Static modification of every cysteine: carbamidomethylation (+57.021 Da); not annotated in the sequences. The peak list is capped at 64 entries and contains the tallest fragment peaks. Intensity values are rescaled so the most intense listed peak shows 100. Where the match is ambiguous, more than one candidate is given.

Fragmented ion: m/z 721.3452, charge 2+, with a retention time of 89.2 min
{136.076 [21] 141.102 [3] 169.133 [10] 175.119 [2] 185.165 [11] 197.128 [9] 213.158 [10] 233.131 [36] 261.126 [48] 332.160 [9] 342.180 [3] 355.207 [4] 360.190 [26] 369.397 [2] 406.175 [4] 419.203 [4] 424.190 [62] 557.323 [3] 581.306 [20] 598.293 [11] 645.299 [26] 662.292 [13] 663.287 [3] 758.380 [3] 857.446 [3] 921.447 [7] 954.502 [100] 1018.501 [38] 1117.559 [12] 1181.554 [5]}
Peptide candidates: {"M(ox)LYPYLPEPM(ox)R": "secure, 99%"}
Theoretical neutral mass: 1440.6781 Da | Explained intensity: 85% | Bonds covered: 7 of 10 | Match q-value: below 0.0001 | Protein match: Protein TIC 40, chloroplastic (CHLRE_12g508000v5, A0A2K3D2S0) | Species: Chlamydomonas reinhardtii | Order not fixed by the main ion series: M1-L2, P7-E8, P9-M10
Ion assignments: y1 175.119, y3 419.203, y5 645.299, y6 758.380, y7 921.447, y8 1018.501, y9 1181.554, b2 261.126, b3 424.190, y3-64 355.207, y5-64 581.306, y7-64 857.446, y8-64 954.502, y9-64 1117.559, b2-64 197.128, b3-64 360.190, b3-18 406.175, a2 233.131, imm(Y) 136.076

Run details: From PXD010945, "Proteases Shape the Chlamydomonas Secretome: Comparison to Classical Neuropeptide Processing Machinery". This sample is of Chlamydomonas reinhardtii origin. Soluble mating secretome separated by SDS-PAGE, gel slices in-gel digested with trypsin; nanoUPLC C18 reversed-phase, 3-35% acetonitrile gradient, Orbitrap Fusion DDA; Mascot search. Sample conditions: material: soluble secretome of mating gametes; extract: SDS-PAGE gel slice, tryptic digest. The digestion used trypsin. What were the spectra measured on? Orbitrap Fusion.